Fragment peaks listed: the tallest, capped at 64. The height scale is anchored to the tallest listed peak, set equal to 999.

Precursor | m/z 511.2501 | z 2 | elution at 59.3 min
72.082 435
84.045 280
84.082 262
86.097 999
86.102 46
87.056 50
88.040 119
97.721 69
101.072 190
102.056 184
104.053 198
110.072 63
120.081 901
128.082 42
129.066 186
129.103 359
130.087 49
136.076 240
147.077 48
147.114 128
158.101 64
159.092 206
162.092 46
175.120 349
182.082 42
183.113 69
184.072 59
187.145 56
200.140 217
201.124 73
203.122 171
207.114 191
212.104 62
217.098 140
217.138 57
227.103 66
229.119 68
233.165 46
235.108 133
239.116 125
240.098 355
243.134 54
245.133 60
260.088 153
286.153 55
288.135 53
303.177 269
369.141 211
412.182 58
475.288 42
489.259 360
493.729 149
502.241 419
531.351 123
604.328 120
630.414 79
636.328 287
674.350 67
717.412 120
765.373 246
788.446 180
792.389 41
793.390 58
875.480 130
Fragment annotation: 175.120 (y1 +R), 303.177 (y2 +Q), 489.259 (y3 +W), 636.328 (y4 +F), 765.373 (y5 +E), 286.153 (y2-17), 239.116 (b2-18), 240.098 (b2-17), 369.141 (b3-17), 101.072 (a1), 502.241 (precursor-18(2+)), 84.045 (immonium E-18), 102.056 (immonium E), 120.081 (immonium F), 159.092 (immonium W)
Sequences that fit:
#1 QQEFWQR, 99%
PTMs: none | Elemental formula: C46H64N14O13 | Calculated mass: 1020.4777 Da | Error: +7.7 ppm | Bond coverage: 5 of 6 | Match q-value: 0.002 | Observed mass: 1020.486 Da | Order not fixed by the main ion series: none

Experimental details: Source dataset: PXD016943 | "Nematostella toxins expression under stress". In terms of species, the sample is from Nematostella vectensis. Recorded for this sample: material: whole polyps (3 females pooled); strain: North Carolina population; treatment: control (20 °C, normal conditions). Digestion enzyme: trypsin. Spectra from Q Exactive, fragmentation method HCD.